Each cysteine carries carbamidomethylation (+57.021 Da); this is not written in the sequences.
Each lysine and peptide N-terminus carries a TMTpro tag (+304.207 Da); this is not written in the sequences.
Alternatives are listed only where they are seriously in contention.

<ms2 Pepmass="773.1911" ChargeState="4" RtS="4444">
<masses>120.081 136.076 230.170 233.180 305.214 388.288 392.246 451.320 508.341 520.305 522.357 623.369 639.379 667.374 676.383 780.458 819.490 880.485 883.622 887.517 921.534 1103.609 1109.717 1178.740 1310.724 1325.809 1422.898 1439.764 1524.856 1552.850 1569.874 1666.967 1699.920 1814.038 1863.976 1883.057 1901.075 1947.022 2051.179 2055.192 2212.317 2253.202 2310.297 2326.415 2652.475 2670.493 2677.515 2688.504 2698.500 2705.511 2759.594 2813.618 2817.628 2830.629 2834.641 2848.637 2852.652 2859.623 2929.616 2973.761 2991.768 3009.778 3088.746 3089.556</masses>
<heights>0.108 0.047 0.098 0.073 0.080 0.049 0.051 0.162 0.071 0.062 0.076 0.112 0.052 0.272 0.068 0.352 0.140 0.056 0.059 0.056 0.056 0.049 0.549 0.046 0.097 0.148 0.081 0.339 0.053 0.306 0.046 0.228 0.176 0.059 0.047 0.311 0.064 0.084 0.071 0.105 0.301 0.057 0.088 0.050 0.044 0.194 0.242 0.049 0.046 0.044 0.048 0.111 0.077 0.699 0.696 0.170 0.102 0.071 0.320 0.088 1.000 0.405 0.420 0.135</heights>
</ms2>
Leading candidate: SAGFIPIKEDFS(ph)PEKK, probability 0.99
Modified residues: phosphorylation on S12
Formula: C115[13C]28H230N23[15N]8O40P
Error: -0.1 ppm
Intensity explained: 31%
Bonds covered: 10 of 15
Source protein: Microtubule-associated protein 1B (Map1b, P15205)
Taxon: Rattus norvegicus
Identified fragments:
y1 +K: 451.320
y2 +K: 883.622
y4 +PE: 1109.717
y11: 2310.297
y15: 2698.500
b1 +S: 392.246
b3 +AG: 520.305
b4 +F: 667.374
b5 +I: 780.458
b8 +PIK: 1422.898
b10 +ED: 1666.967
b11 +F: 1814.038
b15³⁺: 880.485
y5-H3PO4: 1178.740
y6-H3PO4: 1325.809
y8-H3PO4: 1569.874
y11-H3PO4: 2212.317
b12-H3PO4: 1883.057
a4: 639.379
int. PIKED: 887.517
imm F: 120.081
cleaved tag: 305.214

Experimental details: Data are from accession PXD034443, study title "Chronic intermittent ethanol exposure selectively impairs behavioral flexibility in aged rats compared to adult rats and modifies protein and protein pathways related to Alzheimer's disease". The specimen is from Rattus norvegicus. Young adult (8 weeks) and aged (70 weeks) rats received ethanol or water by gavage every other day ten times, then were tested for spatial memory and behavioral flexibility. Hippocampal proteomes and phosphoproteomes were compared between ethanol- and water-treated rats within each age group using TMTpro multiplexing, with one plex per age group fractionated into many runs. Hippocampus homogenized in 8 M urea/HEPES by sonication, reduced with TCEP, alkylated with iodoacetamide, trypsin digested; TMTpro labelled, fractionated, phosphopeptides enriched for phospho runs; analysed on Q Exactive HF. Conditions of this sample: material: hippocampus; time: aged (70 weeks old at start); tmt mix: ethanol gavage and water gavage rats; fraction: 8. The enzyme used for digestion was trypsin. Instrument: Q Exactive HF.